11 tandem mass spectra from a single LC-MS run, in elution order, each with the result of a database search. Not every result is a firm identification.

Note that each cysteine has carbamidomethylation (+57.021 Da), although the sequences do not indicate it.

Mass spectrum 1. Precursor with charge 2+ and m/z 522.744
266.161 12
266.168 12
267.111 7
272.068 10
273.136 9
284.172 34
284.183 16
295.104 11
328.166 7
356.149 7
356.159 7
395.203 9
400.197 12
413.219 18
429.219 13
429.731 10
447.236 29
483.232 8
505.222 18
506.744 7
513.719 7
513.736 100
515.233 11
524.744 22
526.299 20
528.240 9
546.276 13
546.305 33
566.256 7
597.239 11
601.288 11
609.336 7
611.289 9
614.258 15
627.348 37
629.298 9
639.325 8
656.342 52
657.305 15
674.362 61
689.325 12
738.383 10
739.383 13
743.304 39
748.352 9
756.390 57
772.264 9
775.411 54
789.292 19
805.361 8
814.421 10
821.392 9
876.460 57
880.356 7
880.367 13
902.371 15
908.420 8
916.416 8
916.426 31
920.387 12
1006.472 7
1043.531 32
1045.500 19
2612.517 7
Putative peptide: QCETLEHK [confident, 99%]
Peak identities: y2 284.17, y3 413.22, y4 526.30, y5 627.35, y6 756.39, y7 916.42, y2-H2O 266.16, y3-H2O 395.20, y5-H2O 609.34, y6-H2O 738.38, b2-NH3 272.07, b5-H2O 614.26, b6-H2O 743.30, b7-H2O 880.37, p-H2O 2+ 513.74

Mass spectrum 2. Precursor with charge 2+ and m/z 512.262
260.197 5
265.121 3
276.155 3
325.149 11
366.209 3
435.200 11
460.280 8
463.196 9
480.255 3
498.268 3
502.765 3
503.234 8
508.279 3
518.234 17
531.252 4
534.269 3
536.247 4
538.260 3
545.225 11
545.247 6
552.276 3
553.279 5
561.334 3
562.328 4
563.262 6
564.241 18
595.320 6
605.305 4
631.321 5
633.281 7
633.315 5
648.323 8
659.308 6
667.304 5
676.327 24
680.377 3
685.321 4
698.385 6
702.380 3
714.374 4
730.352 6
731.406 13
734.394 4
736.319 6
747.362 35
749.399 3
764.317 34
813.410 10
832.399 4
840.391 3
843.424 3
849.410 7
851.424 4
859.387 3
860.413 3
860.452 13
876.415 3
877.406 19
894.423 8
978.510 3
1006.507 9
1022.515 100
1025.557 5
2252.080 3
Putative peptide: (-17.03)-QVDHTLAEK [probable, 90%]
Peak identities: y2 276.16, y4 460.28, y5 561.33, y6 698.39, y7 813.41, b4 463.20, b5 564.24, b8 877.41, y6-H2O 680.38, b6-H2O 659.31, b7-H2O 730.35, b8-H2O 859.39, a4 435.20, a5 536.25, a8 849.41

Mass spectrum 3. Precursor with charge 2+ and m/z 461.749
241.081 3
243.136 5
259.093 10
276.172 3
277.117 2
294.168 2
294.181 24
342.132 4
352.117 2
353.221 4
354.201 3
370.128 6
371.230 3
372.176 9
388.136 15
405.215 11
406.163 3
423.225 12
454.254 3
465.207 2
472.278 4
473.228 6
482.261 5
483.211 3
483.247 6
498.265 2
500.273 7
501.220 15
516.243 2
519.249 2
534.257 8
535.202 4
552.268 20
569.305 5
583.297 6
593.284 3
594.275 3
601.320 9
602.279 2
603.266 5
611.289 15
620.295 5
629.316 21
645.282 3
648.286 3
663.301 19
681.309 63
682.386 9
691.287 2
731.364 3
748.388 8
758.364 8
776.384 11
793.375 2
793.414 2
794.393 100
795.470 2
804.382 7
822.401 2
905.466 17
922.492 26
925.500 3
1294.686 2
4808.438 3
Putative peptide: KLEEEFK [probable, 85%]; KIEEEFK [unlikely, 10%]
Peak identities for the leading candidate: y2 294.18, y3 423.23, y4 552.27, y5 681.31, y6 794.39, b3 371.23, b4 500.27, b5 629.32, b6 776.38, y2-H2O 276.17, y3-H2O 405.22, y4-H2O 534.26, y5-H2O 663.30, b3-H2O 353.22, b3-NH3 354.20, b4-H2O 482.26, b4-NH3 483.25, a4 472.28, a5 601.32, a6 748.39, p 922.49, internal EE-H2O 241.08, internal LE 243.14, internal EE 259.09, internal EF 277.12, internal EEE-H2O 370.13, internal LEE 372.18, internal EEE 388.14, internal EEF 406.16, internal LEEE 501.22, internal EEEF 535.20

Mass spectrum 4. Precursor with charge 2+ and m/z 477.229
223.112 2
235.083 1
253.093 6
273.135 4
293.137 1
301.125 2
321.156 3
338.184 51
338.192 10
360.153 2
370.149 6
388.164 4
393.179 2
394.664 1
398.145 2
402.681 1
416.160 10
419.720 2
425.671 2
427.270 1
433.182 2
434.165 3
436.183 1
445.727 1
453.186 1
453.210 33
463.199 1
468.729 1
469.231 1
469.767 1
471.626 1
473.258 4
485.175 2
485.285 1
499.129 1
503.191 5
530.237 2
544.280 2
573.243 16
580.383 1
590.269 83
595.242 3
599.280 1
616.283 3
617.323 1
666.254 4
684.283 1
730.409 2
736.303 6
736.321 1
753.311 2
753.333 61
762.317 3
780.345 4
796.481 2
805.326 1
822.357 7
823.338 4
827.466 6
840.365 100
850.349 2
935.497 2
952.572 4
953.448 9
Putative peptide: ISYHDYR [probable, 95%]
Peak identities: y2 338.18, y3 453.21, y4 590.27, y5 753.33, y6 840.37, y2-NH3 321.16, y3-NH3 436.18, y4-NH3 573.24, y5-NH3 736.30, y6-H2O 822.36, y6-NH3 823.34, p 953.45, internal HD 253.09, internal SYH-H2O 370.15, internal SYH 388.16, internal YHD 416.16, internal SYHD 503.19

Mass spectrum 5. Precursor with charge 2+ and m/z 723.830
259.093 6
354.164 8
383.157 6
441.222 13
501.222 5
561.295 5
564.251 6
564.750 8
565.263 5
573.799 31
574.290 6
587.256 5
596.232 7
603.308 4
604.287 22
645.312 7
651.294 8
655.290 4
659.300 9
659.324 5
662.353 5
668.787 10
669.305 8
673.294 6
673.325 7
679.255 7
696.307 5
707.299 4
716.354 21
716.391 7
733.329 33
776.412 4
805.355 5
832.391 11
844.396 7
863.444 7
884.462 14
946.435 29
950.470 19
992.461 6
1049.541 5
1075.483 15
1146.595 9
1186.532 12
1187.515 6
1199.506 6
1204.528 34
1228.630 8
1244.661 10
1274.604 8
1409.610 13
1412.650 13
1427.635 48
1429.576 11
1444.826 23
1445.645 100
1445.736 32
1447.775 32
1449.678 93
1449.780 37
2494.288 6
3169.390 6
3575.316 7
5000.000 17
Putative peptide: ELEENVEYHER [confident, 99%]
Peak identities: y3 441.22, y4 604.29, y5 733.33, y6 832.39, y7 946.44, y8 1075.48, y9 1204.53, b4 501.22, y4-NH3 587.26, b3-H2O 354.16

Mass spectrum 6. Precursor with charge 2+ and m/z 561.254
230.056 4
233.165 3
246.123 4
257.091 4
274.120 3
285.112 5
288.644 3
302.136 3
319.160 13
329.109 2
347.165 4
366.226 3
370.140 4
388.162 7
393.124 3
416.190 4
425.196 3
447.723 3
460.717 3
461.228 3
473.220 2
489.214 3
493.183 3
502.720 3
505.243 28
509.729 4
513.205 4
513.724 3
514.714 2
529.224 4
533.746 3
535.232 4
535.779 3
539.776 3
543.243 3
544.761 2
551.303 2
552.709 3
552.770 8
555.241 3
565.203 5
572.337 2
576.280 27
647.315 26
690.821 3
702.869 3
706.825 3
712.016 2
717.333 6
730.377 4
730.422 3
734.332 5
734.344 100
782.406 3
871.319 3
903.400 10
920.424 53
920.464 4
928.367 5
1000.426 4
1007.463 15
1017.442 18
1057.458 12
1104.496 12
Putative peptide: NSWSAAWGDK [confident, 98%]
Peak identities: y3 319.16, y4 505.24, y5 576.28, y5 2+ 288.64, y6 647.32, y7 734.34, y8 920.42, y8 2+ 460.72, y9 1007.46, b3 388.16, y3-NH3 302.14, y7-NH3 717.33, y8-NH3 903.40, internal SW-CO 246.12, internal SW 274.12

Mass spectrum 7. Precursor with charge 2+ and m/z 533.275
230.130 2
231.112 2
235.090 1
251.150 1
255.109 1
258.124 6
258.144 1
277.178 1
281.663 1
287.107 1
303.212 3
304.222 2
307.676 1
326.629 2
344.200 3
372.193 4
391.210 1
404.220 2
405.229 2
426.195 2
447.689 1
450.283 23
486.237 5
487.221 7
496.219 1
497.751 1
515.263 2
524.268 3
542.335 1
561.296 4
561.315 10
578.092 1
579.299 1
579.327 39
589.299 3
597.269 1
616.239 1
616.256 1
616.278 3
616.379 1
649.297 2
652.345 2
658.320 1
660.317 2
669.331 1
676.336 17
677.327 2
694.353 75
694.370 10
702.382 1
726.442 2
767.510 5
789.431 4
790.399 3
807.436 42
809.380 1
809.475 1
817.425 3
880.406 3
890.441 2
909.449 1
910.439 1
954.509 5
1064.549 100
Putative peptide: DKQDEFKR [unlikely, 15%]; TAQADEKFR [unlikely, 10%]
Peak identities for the leading candidate: y2 303.21, y3 450.28, y4 579.33, y5 694.35, b3 372.19, b4 487.22, b5 616.26, y4-H2O 561.32, y5-H2O 676.34, y5-NH3 677.33, a3 344.20, p-H2O 2+ 524.27

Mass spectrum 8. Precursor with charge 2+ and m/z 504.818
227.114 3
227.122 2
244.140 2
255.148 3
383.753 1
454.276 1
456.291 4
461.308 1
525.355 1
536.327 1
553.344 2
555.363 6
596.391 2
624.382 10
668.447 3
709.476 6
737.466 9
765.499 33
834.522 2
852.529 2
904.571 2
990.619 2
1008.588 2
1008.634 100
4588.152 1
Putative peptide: RVTPVAIPR [possible, 50%]; RVTPAVIPR [unlikely, 25%]
Peak identities for the leading candidate: y4 456.29, y5 555.36, y8 852.53, b4 454.28, b5 553.34, b6 624.38, b7 737.47, b8 834.52, y2-NH3 255.15, a6 596.39, a7 709.48, p 1008.63

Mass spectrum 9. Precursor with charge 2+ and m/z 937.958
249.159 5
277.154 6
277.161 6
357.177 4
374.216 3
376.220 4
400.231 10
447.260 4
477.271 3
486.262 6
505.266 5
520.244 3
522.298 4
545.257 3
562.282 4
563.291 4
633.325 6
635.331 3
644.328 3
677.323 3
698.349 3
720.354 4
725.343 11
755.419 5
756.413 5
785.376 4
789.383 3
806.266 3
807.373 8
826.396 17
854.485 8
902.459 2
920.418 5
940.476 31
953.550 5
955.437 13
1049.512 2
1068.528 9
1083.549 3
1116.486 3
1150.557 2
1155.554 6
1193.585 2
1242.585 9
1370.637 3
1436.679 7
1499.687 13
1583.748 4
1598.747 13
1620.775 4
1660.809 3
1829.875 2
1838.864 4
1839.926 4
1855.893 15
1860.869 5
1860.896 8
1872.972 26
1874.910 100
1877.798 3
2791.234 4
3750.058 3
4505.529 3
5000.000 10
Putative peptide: LQQYMQGIQSPDPDVR [possible, 60%]; IYVEFDDEYINWLR [unlikely, 10%]
Peak identities for the leading candidate: y4 486.26, y6 698.35, y7 785.38, y10 1083.55, y11-H2O 1193.59, p 1874.91

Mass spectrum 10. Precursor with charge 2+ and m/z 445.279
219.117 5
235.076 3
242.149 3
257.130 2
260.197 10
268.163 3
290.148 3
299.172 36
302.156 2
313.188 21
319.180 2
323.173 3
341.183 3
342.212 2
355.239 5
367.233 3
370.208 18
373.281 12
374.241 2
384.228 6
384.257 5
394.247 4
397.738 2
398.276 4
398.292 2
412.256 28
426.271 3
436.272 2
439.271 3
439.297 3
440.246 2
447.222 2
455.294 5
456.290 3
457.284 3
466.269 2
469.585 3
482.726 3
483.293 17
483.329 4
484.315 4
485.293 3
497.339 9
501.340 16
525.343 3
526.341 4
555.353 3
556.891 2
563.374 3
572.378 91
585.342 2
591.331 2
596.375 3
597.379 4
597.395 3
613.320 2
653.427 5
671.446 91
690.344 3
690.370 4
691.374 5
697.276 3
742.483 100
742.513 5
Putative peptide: FAVAQLIK [confident, 99%]
Peak identities: y2 260.20, y3 373.28, y4 501.34, y5 572.38, y6 671.45, y7 742.48, y4-H2O 483.33, y4-NH3 484.32, y5-NH3 555.35, p-H2O 2+ 436.27, internal QL 242.15, internal VAQ 299.17, internal AQL 313.19, internal AVAQ 370.21, internal VAQL 412.26, internal AQLI 426.27

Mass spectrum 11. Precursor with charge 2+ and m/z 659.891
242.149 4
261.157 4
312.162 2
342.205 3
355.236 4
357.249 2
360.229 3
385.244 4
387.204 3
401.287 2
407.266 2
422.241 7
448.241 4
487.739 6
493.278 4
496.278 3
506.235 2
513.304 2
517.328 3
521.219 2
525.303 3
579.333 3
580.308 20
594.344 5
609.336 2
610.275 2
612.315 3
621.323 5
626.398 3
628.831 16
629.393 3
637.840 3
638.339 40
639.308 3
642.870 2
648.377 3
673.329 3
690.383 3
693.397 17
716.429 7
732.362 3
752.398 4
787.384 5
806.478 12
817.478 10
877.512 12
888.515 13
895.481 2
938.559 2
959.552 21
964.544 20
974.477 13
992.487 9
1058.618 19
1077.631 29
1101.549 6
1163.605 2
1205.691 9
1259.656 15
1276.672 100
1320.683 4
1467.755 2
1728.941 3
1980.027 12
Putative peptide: IQLSALISAFQK [possible, 50%]; LQLSALISAFQK [possible, 50%]
Peak identities for the leading candidate: y3 422.24, y4 493.28, y5 580.31, y6 693.40, y7 806.48, y8 877.51, y9 964.54, y10 1077.63, y11 1205.69, b2 242.15, b3 355.24, b5 513.30, b6 626.40, y11-H2O 2+ 594.34, b5-NH3 496.28, internal LSAL 385.24

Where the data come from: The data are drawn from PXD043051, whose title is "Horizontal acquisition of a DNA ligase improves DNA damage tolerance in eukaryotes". In terms of species, the sample is from Adineta vaga. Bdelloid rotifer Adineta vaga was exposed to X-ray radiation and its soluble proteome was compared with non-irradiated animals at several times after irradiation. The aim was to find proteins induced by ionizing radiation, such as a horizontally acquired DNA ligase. Recorded for this sample: material: whole animal soluble protein extract. Protease: trypsin. Mass spectrometer used: timsTOF Pro.